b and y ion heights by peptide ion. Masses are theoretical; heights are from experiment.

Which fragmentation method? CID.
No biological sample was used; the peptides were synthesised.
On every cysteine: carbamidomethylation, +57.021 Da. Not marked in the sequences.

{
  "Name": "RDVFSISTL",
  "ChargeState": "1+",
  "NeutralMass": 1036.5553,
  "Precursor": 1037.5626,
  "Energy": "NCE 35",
  "m_z": [371.204, 433.266, 518.272, 520.298, 605.304, 667.366, 718.388, 766.435, 805.420, 906.468],
  "height": [12, 4, 25, 12, 29, 2, 33, 3, 29, 100],
  "annotation": ["b(3)", "y(4)", "b(4)", "y(5)", "b(5)", "y(6)", "b(6)", "y(7)", "b(7)", "b(8)"]
}

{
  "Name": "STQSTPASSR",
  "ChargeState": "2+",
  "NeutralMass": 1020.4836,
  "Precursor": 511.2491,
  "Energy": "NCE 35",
  "m_z": [175.119, 189.087, 259.140, 262.151, 317.146, 349.183, 404.178, 417.209, 420.220, 467.733, 505.225, 517.273, 602.278, 618.321, 673.315, 705.353, 760.347, 833.411, 847.379],
  "height": [8, 5, 6, 7, 8, 8, 14, 100, 2, 9, 26, 73, 1, 24, 2, 50, 2, 13, 3],
  "annotation": ["y(1)", "b(2)", "y(5)++", "y(2)", "b(3)", "y(3)", "b(4)", "y(8)++", "y(4)", "y(9)++", "b(5)", "y(5)", "b(6)", "y(6)", "b(7)", "y(7)", "b(8)", "y(8)", "b(9)"]
}

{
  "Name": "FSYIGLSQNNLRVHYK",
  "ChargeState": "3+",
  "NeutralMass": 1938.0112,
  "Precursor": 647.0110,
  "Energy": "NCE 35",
  "m_z": [235.108, 398.171, 511.255, 522.291, 568.277, 586.320, 629.836, 681.361, 686.378, 714.889, 771.431, 815.489, 852.963, 896.451],
  "height": [2, 6, 6, 2, 2, 5, 15, 2, 11, 100, 38, 1, 47, 12],
  "annotation": ["b(2)", "b(3)", "b(4)", "y(8)++", "b(5)", "y(9)++", "y(10)++", "b(6)", "y(11)++", "y(12)++", "y(13)++", "y(6)", "y(14)++", "b(8)"]
}

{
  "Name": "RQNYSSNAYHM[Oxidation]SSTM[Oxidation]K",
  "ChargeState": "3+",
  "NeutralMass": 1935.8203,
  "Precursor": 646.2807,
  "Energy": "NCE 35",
  "m_z": [395.196, 427.181, 461.212, 569.260, 611.273, 684.791, 716.295, 850.380, 853.354, 895.865, 921.417, 1084.481],
  "height": [20, 40, 20, 40, 100, 40, 40, 20, 40, 40, 60, 60],
  "annotation": ["y(3)", "y(7)++", "b(8)++", "y(5)", "b(10)++", "b(11)++", "y(6)", "b(7)", "y(7)", "b(15)++", "b(8)", "b(9)"]
}

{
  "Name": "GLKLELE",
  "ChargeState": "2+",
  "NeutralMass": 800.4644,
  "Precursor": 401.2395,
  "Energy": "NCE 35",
  "m_z": [148.060, 171.113, 261.145, 299.208, 316.187, 327.713, 390.187, 412.292, 503.271, 541.334, 631.366, 654.419],
  "height": [46, 23, 38, 2, 43, 12, 10, 7, 15, 56, 99, 100],
  "annotation": ["y(1)", "b(2)", "y(2)", "b(3)", "y(5)++", "b(6)++", "y(3)", "b(4)", "y(4)", "b(5)", "y(5)", "b(6)"]
}

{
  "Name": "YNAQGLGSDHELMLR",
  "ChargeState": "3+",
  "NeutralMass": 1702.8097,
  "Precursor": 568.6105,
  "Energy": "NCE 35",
  "m_z": [278.114, 331.189, 349.151, 399.718, 457.232, 477.209, 500.748, 529.258, 532.328, 585.800, 586.752, 614.311, 647.315, 661.370, 678.340, 704.336, 713.859, 770.880],
  "height": [12, 2, 7, 2, 1, 3, 2, 14, 2, 4, 5, 49, 1, 1, 20, 3, 100, 18],
  "annotation": ["b(2)", "y(5)++", "b(3)", "y(6)++", "y(7)++", "b(4)", "y(8)++", "y(9)++", "y(4)", "y(10)++", "b(11)++", "y(11)++", "b(6)", "y(5)", "y(12)++", "b(7)", "y(13)++", "y(14)++"]
}

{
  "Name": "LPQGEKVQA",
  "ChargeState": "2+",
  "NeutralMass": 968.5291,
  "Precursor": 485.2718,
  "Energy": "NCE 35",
  "m_z": [211.144, 218.114, 317.182, 339.203, 380.203, 396.224, 428.730, 440.748, 445.277, 525.267, 574.320, 631.341, 653.362, 752.430, 759.400, 856.452],
  "height": [4, 2, 1, 3, 5, 1, 100, 7, 3, 6, 2, 15, 3, 4, 8, 2],
  "annotation": ["b(2)", "y(2)", "y(3)", "b(3)", "y(7)++", "b(4)", "y(8)++", "b(8)++", "y(4)", "b(5)", "y(5)", "y(6)", "b(6)", "b(7)", "y(7)", "y(8)"]
}

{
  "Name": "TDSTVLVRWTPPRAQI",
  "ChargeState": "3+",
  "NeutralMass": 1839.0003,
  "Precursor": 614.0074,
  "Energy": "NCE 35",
  "m_z": [217.082, 304.114, 341.206, 391.730, 405.162, 436.745, 487.299, 504.230, 529.785, 562.820, 580.309, 584.352, 628.835, 668.896, 681.404, 716.383, 718.430, 755.412, 768.954, 782.452, 790.931, 812.470, 854.960, 869.984, 872.484, 968.531, 1058.563, 1159.611],
  "height": [6, 2, 24, 3, 1, 5, 3, 9, 11, 25, 50, 10, 2, 66, 94, 3, 34, 2, 24, 6, 2, 100, 10, 2, 4, 7, 2, 6],
  "annotation": ["b(2)", "b(3)", "y(6)++", "y(7)++", "b(4)", "b(8)++", "y(4)", "b(5)", "b(9)++", "y(9)++", "b(10)++", "y(5)", "b(11)++", "y(11)++", "y(6)", "b(7)", "y(12)++", "b(13)++", "y(13)++", "y(7)", "b(14)++", "y(14)++", "b(15)++", "y(15)++", "b(8)", "y(8)", "b(9)", "b(10)"]
}